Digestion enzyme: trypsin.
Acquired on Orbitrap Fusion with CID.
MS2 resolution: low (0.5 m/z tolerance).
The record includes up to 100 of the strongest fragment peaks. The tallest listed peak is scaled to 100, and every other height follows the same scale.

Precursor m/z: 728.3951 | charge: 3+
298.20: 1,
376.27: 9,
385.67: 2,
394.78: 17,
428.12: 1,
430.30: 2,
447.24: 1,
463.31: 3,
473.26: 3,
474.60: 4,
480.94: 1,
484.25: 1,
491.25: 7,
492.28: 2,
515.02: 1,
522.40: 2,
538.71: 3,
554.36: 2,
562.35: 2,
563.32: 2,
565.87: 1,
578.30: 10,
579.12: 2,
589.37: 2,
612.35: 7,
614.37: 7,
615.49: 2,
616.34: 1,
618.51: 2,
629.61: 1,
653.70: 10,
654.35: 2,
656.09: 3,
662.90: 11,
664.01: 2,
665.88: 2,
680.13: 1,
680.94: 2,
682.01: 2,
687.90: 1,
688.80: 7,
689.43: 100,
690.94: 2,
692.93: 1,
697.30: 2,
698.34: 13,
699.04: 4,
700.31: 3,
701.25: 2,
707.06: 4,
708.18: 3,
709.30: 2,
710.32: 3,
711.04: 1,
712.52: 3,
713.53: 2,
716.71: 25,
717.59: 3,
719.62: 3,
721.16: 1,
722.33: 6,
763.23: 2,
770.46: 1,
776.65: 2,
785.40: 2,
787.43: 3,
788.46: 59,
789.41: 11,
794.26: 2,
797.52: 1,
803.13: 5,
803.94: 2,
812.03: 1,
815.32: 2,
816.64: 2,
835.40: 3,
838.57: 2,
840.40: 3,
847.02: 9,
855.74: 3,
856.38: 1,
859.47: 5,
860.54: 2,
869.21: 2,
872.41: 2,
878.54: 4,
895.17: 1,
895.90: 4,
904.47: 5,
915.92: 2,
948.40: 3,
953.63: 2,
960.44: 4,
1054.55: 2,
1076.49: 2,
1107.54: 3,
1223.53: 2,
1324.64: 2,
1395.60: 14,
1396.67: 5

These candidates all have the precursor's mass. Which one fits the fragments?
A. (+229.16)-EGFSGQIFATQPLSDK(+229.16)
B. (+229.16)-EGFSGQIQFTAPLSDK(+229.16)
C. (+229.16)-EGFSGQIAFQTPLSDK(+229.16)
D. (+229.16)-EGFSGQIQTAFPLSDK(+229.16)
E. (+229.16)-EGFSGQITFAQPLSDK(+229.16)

Answer B: (+229.16)-EGFSGQIQFTAPLSDK(+229.16).

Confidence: near certain, 99%
Fragment annotation: [(376.27, "y1"), (394.78, "y5²⁺"), (430.30, "y6²⁺"), (473.26, "y2-H2O"), (491.25, "y2"), (492.28, "y2 13C"), (538.71, "b8²⁺"), (578.30, "y3"), (579.12, "y3 13C"), (612.35, "b9²⁺"), (653.70, "b10-H2O²⁺"), (662.90, "b10²⁺"), (665.88, "y10-H2O²⁺"), (689.43, "b11-H2O²⁺"), (698.34, "b11²⁺"), (788.46, "y5"), (789.41, "y5 13C"), (835.40, "b6"), (847.02, "b14²⁺"), (859.47, "y6"), (860.54, "y6 13C"), (948.40, "b7"), (960.44, "y7"), (1076.49, "b8"), (1107.54, "y8"), (1395.60, "b11"), (1396.67, "b11 13C")]